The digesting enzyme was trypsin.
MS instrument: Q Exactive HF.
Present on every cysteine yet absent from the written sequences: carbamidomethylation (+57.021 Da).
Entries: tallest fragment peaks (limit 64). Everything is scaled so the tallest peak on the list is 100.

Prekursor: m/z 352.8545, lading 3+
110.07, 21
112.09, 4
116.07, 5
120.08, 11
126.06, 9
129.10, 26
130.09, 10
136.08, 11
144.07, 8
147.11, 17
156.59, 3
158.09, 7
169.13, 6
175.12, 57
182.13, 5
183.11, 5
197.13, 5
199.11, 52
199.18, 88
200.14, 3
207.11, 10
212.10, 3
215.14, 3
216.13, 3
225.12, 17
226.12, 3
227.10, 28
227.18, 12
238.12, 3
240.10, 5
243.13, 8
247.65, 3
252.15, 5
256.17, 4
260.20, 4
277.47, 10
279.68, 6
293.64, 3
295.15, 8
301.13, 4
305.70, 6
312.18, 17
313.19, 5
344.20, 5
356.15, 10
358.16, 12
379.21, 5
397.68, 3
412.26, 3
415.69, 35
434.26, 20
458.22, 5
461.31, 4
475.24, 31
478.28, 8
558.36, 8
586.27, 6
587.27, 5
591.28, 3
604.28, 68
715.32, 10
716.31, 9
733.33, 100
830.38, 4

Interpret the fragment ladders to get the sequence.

Converting the precursor at m/z 352.8545 (3+) to neutral mass gives 1055.542 Da.

y series, C-terminal residue first, counted from water plus a proton (19.018):
y1 175.12: +156.10 = R
y2 312.18: +137.06 = H
y3 475.24: +163.06 = Y
y4 604.28: +129.04 = E
y5 733.33: +129.05 = E
y6 830.38: +97.05 = P
Intact peptide (MH+) less the final y ion: 226.17 = possibly L/I + L/I

From these steps alone: [226.17 Da]PEEYHR.

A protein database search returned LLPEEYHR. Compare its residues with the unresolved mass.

226.17: LL, 226.168 by calculation
Calculated mass 1055.540 Da; observed 1055.542 Da.

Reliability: 99%
Matched peaks:
imm H 110.07
imm R-NH3 112.09
imm Y 136.08
y(2)(2+) 156.59
y(1)-NH3 158.09
y(1) 175.12
int PE-CO 199.11
a(2) 199.18
int PE 227.10
b(2) 227.18
y(3)(2+) 238.12
y(6)(3+) 277.47
y(4)-H2O(2+) 293.64
y(2)-NH3 295.15
int YH 301.13
y(2) 312.18
int PEE 356.15
y(5)-H2O(2+) 358.16
y(6)(2+) 415.69
y(3)-NH3 458.22
y(3) 475.24
y(4)-H2O 586.27
y(4) 604.28
y(5)-H2O 715.32
y(5)-NH3 716.31
y(5) 733.33
y(6) 830.38